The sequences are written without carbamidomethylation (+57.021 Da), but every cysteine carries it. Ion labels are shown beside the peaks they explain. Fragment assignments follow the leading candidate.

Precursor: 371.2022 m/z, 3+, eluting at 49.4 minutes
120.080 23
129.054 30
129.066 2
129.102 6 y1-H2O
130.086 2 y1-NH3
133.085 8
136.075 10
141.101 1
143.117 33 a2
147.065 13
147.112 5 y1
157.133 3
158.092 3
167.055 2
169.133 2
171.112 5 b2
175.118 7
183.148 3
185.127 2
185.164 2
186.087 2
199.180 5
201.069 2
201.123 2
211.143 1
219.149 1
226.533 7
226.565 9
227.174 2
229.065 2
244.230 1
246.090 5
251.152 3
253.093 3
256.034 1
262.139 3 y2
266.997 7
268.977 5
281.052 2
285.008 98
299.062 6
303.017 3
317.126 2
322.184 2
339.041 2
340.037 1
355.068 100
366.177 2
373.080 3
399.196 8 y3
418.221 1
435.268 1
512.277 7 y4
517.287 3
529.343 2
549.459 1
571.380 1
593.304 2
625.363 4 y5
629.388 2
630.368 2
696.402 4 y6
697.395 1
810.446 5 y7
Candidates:
  GLMNAILHDK: secure, 99%
Modifications: none; Calculated monoisotopic mass: 1110.5856 Da; Precursor mass error: -0.7 ppm; Bond coverage: 8 of 9; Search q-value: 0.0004; Order taken from the database: G1-L2

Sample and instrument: Sample conditions: material: tomb wall material. The proteins were cleaved with trypsin. Acquisition instrument: Orbitrap Exploris 480.